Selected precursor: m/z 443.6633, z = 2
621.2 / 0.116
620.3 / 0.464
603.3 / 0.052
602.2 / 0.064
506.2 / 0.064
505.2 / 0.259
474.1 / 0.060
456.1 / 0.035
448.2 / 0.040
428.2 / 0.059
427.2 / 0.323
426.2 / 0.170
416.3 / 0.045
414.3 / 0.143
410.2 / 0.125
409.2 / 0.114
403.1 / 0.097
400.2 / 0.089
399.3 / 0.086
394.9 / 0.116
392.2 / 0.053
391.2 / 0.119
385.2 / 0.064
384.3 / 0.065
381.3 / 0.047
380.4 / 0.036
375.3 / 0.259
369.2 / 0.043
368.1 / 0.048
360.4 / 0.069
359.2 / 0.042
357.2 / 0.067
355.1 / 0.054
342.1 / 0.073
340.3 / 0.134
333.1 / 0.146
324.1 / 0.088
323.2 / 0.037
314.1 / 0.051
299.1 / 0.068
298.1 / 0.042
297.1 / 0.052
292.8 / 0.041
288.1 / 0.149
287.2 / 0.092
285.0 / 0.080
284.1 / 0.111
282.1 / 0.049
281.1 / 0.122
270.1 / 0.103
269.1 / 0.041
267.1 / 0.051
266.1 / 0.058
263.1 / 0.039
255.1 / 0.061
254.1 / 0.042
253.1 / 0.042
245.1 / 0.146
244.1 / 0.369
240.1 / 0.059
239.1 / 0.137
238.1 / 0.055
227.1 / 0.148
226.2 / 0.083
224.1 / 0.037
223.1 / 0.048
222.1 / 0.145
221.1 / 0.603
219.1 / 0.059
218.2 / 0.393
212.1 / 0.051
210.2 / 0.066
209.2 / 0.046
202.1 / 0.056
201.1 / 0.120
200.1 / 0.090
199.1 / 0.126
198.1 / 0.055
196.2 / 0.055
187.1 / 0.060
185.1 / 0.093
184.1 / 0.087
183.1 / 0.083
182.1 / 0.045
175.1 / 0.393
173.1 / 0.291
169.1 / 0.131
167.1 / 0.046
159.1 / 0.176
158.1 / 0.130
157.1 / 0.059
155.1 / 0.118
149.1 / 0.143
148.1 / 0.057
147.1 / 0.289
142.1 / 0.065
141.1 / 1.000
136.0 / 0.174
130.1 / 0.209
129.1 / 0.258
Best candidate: S(+79.97)VDGDDAK
Confidence: 99%
Modified residues: phosphorylation on S1; Chemical formula: C31H52N9O19P; Calculated mass: 885.3117 Da; Explained intensity: 23%; Cleavages seen: 6 of 7; Protein: Synaptotagmin-6 (Syt6, Q9R0N8); Species: Mus musculus; Neutral mass: 885.312 Da; Residues whose order the peaks leave open: S1-V2
Annotated peaks: 129.1 is y1-H2O | 147.1 is y1 | 169.1 is b2-H3PO4 | 201.1 is y2-NH3 | 218.2 is y2 | 239.1 is a2 | 284.1 is b3-H3PO4 | 333.1 is y3 | 394.9 is prec-H3PO4^2 | 448.2 is y4 | 456.1 is b5-H3PO4 | 505.2 is y5 | 506.2 is y5 iso1 | 602.2 is y6-H2O | 620.3 is y6 | 621.2 is y6 iso1

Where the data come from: Organism: Mus musculus. Acquisition instrument: Orbitrap Fusion Lumos. Fragment masses are of low resolution, good to about 0.5 m/z.